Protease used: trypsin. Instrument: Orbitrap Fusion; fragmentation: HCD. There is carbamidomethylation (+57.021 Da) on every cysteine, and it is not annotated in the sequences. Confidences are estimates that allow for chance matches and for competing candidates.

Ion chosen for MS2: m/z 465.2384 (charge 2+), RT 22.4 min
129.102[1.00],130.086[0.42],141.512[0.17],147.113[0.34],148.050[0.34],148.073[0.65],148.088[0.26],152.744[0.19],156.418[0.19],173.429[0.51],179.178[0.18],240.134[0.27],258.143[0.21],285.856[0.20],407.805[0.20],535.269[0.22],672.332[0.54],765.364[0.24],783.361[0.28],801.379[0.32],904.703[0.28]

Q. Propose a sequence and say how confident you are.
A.
* KEHSTAEK [0.99]

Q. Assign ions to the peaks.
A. y1 = 147.113 | y5 = 535.269 | y6 = 672.332 | y7 = 801.379 | b2 = 258.143 | b7 = 783.361 | y1-H2O = 129.102 | y1-NH3 = 130.086 | b2-H2O = 240.134 | b7-H2O = 765.364

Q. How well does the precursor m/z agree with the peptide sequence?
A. Error in ppm: +0.9 (calculated m/z 465.2380).

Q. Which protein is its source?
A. Serine/threonine-protein kinase RIO3 (RIOK3, O14730), residues 224 to 231.